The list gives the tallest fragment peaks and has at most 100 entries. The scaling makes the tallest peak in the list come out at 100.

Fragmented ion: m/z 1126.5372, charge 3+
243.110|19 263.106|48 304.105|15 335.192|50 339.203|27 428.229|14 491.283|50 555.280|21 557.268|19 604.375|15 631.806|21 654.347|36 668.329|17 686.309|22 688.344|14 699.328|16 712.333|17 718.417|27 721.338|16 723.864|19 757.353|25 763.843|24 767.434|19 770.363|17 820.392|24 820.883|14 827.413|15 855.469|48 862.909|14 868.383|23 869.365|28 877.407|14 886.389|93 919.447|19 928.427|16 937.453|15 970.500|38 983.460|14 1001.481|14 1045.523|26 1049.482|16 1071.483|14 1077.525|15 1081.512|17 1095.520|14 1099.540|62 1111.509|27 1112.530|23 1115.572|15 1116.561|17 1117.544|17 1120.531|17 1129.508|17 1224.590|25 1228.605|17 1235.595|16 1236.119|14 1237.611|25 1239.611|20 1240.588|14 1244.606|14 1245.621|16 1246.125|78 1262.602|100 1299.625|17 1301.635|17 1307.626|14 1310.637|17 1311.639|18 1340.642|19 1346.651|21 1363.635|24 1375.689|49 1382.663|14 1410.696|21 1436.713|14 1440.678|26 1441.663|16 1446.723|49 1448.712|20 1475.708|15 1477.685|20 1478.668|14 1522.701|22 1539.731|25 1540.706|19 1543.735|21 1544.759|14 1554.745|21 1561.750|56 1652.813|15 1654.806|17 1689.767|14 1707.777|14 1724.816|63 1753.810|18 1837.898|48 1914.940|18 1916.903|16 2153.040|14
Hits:
1) GKNEEEAEPQLS[Dehydrated]VM[Oxidation]LYDALYEDHNIGVSTK	likely
2) GKNEEEAE[Dehydrated]PQLSVM[Oxidation]LYDALYEDHNIGVSTK	unlikely
These differ only in where the modification sits.
Annotation (first sequence):
- y11, 1262.602
- y22^2, 1246.125
- y15, 1724.816
- y10, 1099.540
- y14, 1561.750
- y3, 335.192
- y5, 491.283
- y13, 1446.723
- y12, 1375.689
- y8, 855.469
- y16, 1837.898
- y9, 970.500
- b8-18, 869.365
- PQL internal, 339.203
- y7, 718.417
- y22-17^2, 1237.611
- y27^2, 1539.731
- b14-18, 1522.701
- y14-18, 1543.735
- y11^2, 631.806
- y25^2, 1410.696
- b14, 1540.706
- y13^2, 723.864
- y16^2, 919.447
- y23-18^2, 1301.635
- parent-18^3, 1120.531
- y10-18, 1081.512
- y23^2, 1310.637
- b19-18^2, 1049.482
- y6, 604.375
- y19, 2153.040
- y15-17, 1707.777
- y12^2, 688.344
- y11-18, 1244.606
- y15^2, 862.909

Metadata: The sample material stems from Pocillopora acuta. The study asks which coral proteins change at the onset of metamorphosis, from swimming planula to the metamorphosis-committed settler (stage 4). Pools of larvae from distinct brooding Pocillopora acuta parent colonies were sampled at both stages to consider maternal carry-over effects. Recorded for this sample: material: whole larvae (pool of 10); time: planula larva. The enzyme used for digestion was trypsin. The mass spectrometer used was Q Exactive HF, with HCD as the fragmentation method.